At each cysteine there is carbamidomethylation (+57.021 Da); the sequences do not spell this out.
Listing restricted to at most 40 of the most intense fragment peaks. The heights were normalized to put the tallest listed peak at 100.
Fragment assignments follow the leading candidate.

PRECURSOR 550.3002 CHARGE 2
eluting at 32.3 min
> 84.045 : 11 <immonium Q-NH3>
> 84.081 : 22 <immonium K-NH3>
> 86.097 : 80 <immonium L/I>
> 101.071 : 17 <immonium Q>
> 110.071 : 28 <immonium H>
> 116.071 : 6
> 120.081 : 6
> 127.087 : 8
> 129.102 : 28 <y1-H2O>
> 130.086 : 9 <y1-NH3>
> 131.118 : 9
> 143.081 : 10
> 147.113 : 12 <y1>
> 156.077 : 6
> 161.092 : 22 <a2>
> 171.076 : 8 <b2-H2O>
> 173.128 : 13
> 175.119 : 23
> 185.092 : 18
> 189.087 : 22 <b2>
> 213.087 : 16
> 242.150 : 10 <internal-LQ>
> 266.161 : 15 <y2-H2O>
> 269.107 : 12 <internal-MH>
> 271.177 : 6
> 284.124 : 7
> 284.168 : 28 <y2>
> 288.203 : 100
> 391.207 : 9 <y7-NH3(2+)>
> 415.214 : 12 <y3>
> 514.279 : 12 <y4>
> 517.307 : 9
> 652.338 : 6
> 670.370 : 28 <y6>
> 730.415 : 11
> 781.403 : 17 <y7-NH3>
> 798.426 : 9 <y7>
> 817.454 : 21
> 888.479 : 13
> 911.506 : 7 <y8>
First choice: TSLQGVVMHK
Assignment confidence: 99%
Close rivals: none
PTMs: none
Formula: C47H82N14O14S
Intensity explained: 59%
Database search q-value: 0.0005
Species: Dreissena polymorpha
Measured neutral mass: 1098.586 Da

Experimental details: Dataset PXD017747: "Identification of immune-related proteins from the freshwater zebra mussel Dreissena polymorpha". Species of origin: Dreissena polymorpha. Peptides were produced with trypsin as the protease. The instrument used was Q Exactive HF.